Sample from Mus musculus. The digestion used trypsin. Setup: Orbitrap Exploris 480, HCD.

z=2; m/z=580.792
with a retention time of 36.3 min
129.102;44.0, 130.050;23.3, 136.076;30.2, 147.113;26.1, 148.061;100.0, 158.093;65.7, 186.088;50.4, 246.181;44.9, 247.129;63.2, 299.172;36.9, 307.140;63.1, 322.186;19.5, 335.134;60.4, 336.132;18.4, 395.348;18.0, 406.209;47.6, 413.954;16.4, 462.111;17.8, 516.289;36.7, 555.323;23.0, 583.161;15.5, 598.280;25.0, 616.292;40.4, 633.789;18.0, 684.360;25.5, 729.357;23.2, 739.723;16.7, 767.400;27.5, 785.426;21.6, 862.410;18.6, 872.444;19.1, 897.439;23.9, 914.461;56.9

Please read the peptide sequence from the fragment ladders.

The precursor ion (m/z 580.792, charge 2+) has a neutral mass of 1159.569 Da.

y series read C-terminus first; origin at water plus a proton (19.018):
y1 148.061: +129.043 = E
y2 247.129: +99.068 = V
y? 862.410: +615.281 = an open gap
Subtract the last y ion from the whole peptide (MH+): 298.17 = an open gap

The b ladder begins at 1.007 (a proton) and is read from the N-terminus:
b2 186.088: +185.081 = tentatively A + N, or G + Q, order unknown
b3 299.172: +113.084 = L/I
b5 555.323: +256.151 = tentatively K + Q, order unknown
b6 684.360: +129.037 = E
b7 785.426: +101.066 = T
b8 914.461: +129.035 = E
Beyond the last b ion, up to the whole peptide (MH+, less water): 228.11 = tentatively D + L/I, or E + V, or M + P, or N + N, order unknown

These singly charged ions give only part of the sequence: [185.081 Da]L[256.151 Da]ETEVE. I and L are not distinguished.

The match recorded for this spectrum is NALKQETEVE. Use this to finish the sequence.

185.081 = NA (calculated 185.080)
256.151 = KQ (calculated 256.154)
Total: 1159.572 Da calculated, 1159.569 Da from the precursor.

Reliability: 99%
Peak assignments: [(130.050, "y1-H2O"), (148.061, "y1"), (158.093, "a2"), (186.088, "b2"), (247.129, "y2"), (299.172, "b3"), (555.323, "b5"), (684.360, "b6"), (767.400, "b7-H2O"), (785.426, "b7"), (862.410, "y7"), (897.439, "b8-NH3"), (914.461, "b8")]